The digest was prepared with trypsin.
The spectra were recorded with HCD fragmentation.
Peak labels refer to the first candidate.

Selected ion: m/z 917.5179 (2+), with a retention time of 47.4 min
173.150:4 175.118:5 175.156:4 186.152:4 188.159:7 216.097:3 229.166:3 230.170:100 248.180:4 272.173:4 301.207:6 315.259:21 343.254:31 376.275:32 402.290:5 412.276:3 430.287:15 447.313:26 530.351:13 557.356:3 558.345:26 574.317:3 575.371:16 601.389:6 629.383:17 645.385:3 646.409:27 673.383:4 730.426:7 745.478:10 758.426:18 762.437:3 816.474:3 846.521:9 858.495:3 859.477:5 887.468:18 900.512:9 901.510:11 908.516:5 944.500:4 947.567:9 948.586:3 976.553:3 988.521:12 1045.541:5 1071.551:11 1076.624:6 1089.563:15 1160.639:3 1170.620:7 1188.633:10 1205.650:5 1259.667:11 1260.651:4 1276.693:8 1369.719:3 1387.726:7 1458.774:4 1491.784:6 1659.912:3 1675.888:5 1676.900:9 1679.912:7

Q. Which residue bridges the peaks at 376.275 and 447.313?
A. gap=71.038; residue=alanine (A); residue mass=71.037

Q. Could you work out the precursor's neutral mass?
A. 1833.021 Da, which is the difference m/z − 1.00728 multiplied by 2.

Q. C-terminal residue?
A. The residue is lysine (K).

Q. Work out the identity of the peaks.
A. 230.170 cleaved tag; 376.275 y1; 343.254 b1; 646.409 y4; 447.313 y2; 558.345 b3; 315.259 a1; 887.468 b6; 758.426 b5; 629.383 b4; 575.371 y3; 430.287 b2; 1089.563 b8; 530.351 a3; 988.521 b7; 1071.551 b8-H2O; 1259.667 b10; 1188.633 b9; 745.478 y5; 846.521 y6; 947.567 y7; 1276.693 y10; 1170.620 b9-H2O; 1387.726 b11; 730.426 a5; 601.389 a4; 1491.784 y12; 1076.624 y8; 402.290 a2; 908.516 precursor-H2O^2; 859.477 a6; 1205.650 y9; 1458.774 b12; 216.097 internal SQ; 1369.719 b11-H2O; 1160.639 a9; 412.276 b2-H2O

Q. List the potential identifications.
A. [+229.1629]-LSQAEETTVAQAK[+229.1629]
Match confidence: almost certain